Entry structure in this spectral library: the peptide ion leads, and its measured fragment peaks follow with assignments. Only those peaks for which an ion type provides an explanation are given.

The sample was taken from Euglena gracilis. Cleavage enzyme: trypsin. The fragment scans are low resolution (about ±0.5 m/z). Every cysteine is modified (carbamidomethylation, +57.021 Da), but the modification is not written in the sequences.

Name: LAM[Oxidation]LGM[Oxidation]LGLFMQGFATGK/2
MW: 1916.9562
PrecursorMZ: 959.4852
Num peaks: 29
305.15 18 y3
332.14 46 b3
376.19 33 y4
417.23 10 a4
445.22 10 b4
502.24 16 b5
523.26 12 y5
580.28 32 y6
649.28 71 b6
650.28 10 b6 iso1
691.32 10 y7-NH3
708.34 51 y7
709.35 29 y7 iso1
734.38 16 a7
762.37 100 b7
839.39 67 y8
840.39 10 y8 iso1
867.41 39 y16++
902.93 21 y17++
904.49 17 a9
932.48 52 b9
933.48 14 b9 iso1
986.47 44 y9
987.47 24 y9 iso1
1079.55 11 b10
1156.59 55 y11
1157.58 17 y11 iso1
1269.67 22 y12
1270.67 12 y12 iso1
Confidence: very high

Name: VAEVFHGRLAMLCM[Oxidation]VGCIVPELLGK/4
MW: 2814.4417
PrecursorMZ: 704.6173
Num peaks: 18
495.89 20 b13+++
514.91 13 y9++
606.30 15 b11++
650.19 11 b17+++
653.95 9 b12-H2O++
656.38 100 y6
657.31 9 y6 iso1
692.96 8 y18+++
743.36 24 b13++
755.44 46 y7
803.40 12 y14++
816.88 22 b14++
865.91 18 b15++
868.54 19 y8 or y15++
894.43 8 b16++
906.46 8 y24+++
974.94 11 b17++
1031.49 11 b18++
Confidence: high

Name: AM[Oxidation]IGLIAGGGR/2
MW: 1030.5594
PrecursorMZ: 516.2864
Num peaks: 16
219.05 4 b2
289.13 4 y3
304.08 3 a3
332.13 7 b3
346.12 5 y4
389.16 7 b4
417.19 21 y5
418.19 3 y5 iso1
484.26 27 b5-H2O
485.26 5 b5-H2O iso1
530.28 50 y6
531.28 13 y6 iso1
643.37 17 y7
700.39 100 y8
813.48 94 y9
814.47 7 y9 iso1
Confidence: very high